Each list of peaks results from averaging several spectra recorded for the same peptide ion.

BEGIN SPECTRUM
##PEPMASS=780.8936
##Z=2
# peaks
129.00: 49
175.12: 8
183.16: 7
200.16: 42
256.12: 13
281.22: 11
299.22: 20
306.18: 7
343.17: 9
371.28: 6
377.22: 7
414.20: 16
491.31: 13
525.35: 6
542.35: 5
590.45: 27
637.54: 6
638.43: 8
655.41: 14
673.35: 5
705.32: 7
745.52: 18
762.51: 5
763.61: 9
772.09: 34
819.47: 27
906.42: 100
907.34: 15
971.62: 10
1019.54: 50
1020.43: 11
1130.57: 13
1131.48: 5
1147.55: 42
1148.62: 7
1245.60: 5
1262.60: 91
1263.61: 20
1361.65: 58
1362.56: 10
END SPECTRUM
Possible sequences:
* AKVDQLSNDVNAMR | very strong
Mods: none | Molecular formula: C63H109N21O23S | Calculated mass: 1559.7726 Da | Protein's organism: Escherichia coli | Order taken from the database: none
Assigned peaks:
y1	175.12
b2-NH3	183.16
b2	200.16
b3-H2O	281.22
b3	299.22
y2	306.18
y3	377.22
b4	414.20
y4	491.31
b5-NH3	525.35
b5	542.35
y5	590.45
b6-H2O	637.54
b6-NH3	638.43
b6	655.41
y6	705.32
y13^2	745.52
prec-H2O^2	772.09
y7	819.47
y8	906.42
y8+i	907.34
b9	971.62
y9	1019.54
y9+i	1020.43
y10-NH3	1130.57
y10-NH3+i	1131.48
y10	1147.55
y10+i	1148.62
y11-NH3	1245.60
y11	1262.60
y11+i	1263.61
y12	1361.65
y12+i	1362.56

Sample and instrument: Sampled organism(s): Escherichia coli. Acquired with HCD fragmentation. Expect fragment mass errors of up to 0.5 m/z.